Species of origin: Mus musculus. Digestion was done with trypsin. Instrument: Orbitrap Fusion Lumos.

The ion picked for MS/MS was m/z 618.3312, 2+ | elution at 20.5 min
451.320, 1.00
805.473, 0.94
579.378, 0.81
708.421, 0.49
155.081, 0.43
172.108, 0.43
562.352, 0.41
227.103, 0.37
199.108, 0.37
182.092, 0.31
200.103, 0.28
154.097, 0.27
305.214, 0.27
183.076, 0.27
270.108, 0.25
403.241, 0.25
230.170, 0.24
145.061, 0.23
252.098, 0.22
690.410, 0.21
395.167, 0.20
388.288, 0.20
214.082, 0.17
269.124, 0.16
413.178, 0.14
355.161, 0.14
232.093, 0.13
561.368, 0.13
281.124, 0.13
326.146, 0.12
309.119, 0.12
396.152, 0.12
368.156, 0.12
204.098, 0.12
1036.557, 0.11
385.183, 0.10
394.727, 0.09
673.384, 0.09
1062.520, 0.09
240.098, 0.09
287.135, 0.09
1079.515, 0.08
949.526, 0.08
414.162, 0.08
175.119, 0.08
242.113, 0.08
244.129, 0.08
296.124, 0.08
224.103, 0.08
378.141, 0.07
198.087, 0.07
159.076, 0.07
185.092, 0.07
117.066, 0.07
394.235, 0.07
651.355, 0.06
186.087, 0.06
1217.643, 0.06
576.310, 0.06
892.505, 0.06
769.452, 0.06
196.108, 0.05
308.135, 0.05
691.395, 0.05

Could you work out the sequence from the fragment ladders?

A precursor at m/z 618.3312 with charge 2+ means a neutral mass of 1234.648 Da.

y series, read from the C-terminus, starting from water plus a proton (19.018):
y1 451.320: +432.302 = K(+304.21)
y2 579.378: +128.058 = Q
y3 708.421: +129.043 = E
y4 805.473: +97.052 = P
y5 892.505: +87.032 = S
y6 949.526: +57.021 = G
y7 1036.557: +87.031 = S
From the final y ion to the full peptide (MH+): 199.10 = tentatively A + Q, order unknown

b series read N-terminus first; origin at a proton (1.007):
b2 200.103: +199.096 = tentatively A + Q, order unknown
b3 287.135: +87.032 = S

Sequence with mass gaps: <gap 199.096>SGSPEQK[TMTpro].

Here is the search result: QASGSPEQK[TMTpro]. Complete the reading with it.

QA weighs 199.096, for the gap of 199.096.
The peptide's calculated mass is 1234.648 Da.

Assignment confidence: confident, 99%
What each peak is: int SG-CO (117.066), int SG (145.061), int AS (159.076), a2 (172.108), b2-H2O (182.092), b2-NH3 (183.076), int SP (185.092), int PE-CO (199.108), b2 (200.103), int SGS-H2O (214.082), int GSP-H2O (224.103), int PE (227.103), int SGS (232.093), int GSP (242.113), b3-H2O (269.124), b3-NH3 (270.108), b3 (287.135), cleaved tag (305.214), b4-H2O (326.146), int PEQ (355.161), y4-H2O++ (394.235), y4-NH3++ (394.727), y4++ (403.241), b5-H2O (413.178), b5-NH3 (414.162), y1 (451.320), y2-H2O (561.368), y2-NH3 (562.352), y2 (579.378), y3-H2O (690.410), y3-NH3 (691.395), y3 (708.421), y4 (805.473), y5 (892.505), y6 (949.526), y7 (1036.557)